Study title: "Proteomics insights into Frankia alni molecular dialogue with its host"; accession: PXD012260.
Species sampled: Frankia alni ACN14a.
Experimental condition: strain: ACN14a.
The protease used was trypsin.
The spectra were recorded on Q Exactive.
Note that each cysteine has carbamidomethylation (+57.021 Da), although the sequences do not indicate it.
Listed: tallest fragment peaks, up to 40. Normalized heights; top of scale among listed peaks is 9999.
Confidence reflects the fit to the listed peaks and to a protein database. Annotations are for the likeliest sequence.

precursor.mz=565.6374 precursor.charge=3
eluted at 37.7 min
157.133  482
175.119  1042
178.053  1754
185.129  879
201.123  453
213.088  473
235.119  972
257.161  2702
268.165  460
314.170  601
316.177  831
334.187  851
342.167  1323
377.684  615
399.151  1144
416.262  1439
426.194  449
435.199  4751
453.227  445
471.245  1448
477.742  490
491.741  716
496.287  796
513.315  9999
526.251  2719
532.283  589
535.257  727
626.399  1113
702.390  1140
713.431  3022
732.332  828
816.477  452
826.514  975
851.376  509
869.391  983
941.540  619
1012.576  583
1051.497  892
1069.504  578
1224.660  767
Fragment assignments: y1 +R at 175.119 | y4 +GLA at 416.262 | y5 +P at 513.315 | y5 2+ at 257.161 | y6 +L at 626.399 | y7 +S at 713.431 | y8 +L at 826.514 | y9 +D at 941.540 | y10 +A at 1012.576 | y12 +PD at 1224.660 | b2 +HP at 235.119 | b3 +V at 334.187 | b4 +H at 471.245 | b6 2+ +PD at 342.167 | b7 2+ +A at 377.684 | b8 +D at 869.391 | b8 2+ at 435.199 | b9 2+ +L at 491.741 | b10 +S at 1069.504 | b10 2+ at 535.257 | y5-NH3 at 496.287 | b3-H2O at 316.177 | b8-H2O at 851.376 | b8-H2O 2+ at 426.194 | b10-H2O at 1051.497 | b10-H2O 2+ at 526.251 | LA-CO internal at 157.133 | LA internal at 185.129 | LS internal at 201.123 | PD internal at 213.088 | LPG internal at 268.165 | PDAD internal at 399.151
ID: HPVHPDADLSLPGLAR - firm
Elemental formula: C75H119N23O22; Calculated monoisotopic mass: 1693.8900 Da; Mass error: +0.2 ppm; Bond coverage: 11 of 15; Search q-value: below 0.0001; Protein: Oxidoreductase (FRAAL2452, Q0RMZ5); Position in protein: 100-115; Precursor neutral mass: 1693.890 Da; Order taken from the database: H1-P2, P5-D6, G13-A15